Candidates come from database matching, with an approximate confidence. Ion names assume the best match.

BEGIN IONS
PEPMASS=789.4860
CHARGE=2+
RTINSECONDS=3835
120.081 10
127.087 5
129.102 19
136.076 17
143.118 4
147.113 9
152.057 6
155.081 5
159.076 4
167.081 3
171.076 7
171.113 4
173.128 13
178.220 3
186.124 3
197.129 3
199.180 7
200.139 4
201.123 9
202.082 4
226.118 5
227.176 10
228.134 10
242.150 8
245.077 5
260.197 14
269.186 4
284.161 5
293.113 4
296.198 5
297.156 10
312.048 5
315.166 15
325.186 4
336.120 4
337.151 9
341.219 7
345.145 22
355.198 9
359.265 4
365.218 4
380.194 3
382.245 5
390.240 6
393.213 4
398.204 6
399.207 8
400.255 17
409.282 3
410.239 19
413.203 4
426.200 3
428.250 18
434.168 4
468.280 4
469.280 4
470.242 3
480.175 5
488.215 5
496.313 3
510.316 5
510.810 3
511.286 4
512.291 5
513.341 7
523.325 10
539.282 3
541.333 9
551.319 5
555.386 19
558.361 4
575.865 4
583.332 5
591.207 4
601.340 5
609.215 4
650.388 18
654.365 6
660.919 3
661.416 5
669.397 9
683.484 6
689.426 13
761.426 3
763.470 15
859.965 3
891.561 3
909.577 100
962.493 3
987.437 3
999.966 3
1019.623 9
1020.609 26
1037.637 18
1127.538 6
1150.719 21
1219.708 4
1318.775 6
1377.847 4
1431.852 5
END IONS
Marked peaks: 147.113 [y1 +K], 260.197 [y2 +L], 359.265 [y3 +V], 555.386 [y5 +PV], 683.484 [y6 +K], 909.577 [y8 +PE], 1037.637 [y9 +Q], 1150.719 [y10 +L], 575.865 [y10^2+], 660.919 [y12^2+ +GL], 1377.847 [y13 +G], 689.426 [y13^2+], 201.123 [b2 +SL], 315.166 [b4 +GG], 428.250 [b5 +L], 541.333 [b6 +L], 669.397 [b7 +Q], 512.291 [b10^2+ +PEK], 1219.708 [b12 +PV], 1318.775 [b13 +V], 1431.852 [b14 +L], 129.102 [y1-18], 891.561 [y8-18], 1019.623 [y9-18], 1020.609 [y9-17], 510.316 [y9-18^2+], 510.810 [y9-17^2+], 297.156 [b4-18], 410.239 [b5-18], 523.325 [b6-18], 173.128 [a2], 400.255 [a5], 513.341 [a6], 143.118 [int(LG-28)], 171.113 [int(LG)], 197.129 [int(PV)], 199.180 [int(LL-28)], 226.118 [int(QP)], 227.176 [int(LL)], 228.134 [int(LGG)], 242.150 [int(LQ)], 296.198 [int(PVV)], 341.219 [int(LGGL)], 355.198 [int(PEK)], 409.282 [int(PVVL)], 551.319 [int(PEKPV)], 650.388 [int(PEKPVV)], 661.416 [y12^2+ iso1]
ID: SLGGLLQPEKPVVLK
Chance of being right: 99%
Not ruled out: -
Molecular formula: C73H128N18O20
Precursor error: +1.4 ppm
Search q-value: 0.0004
Protein match: Cytochrome P450 3A4 (CYP3A4, P08684)
Protein positions: 478-492
Taxon: Homo sapiens
Residues the ladder does not order: S1-L2, P8-E9, P11-V12

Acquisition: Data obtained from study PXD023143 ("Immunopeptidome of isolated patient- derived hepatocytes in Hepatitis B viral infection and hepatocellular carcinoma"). This sample is of Homo sapiens origin. Sample conditions: extract: HLA-I bound peptides (immunoprecipitation). No protease was used to prepare these peptides. MS/MS on Orbitrap Fusion Lumos, fragmentation by HCD.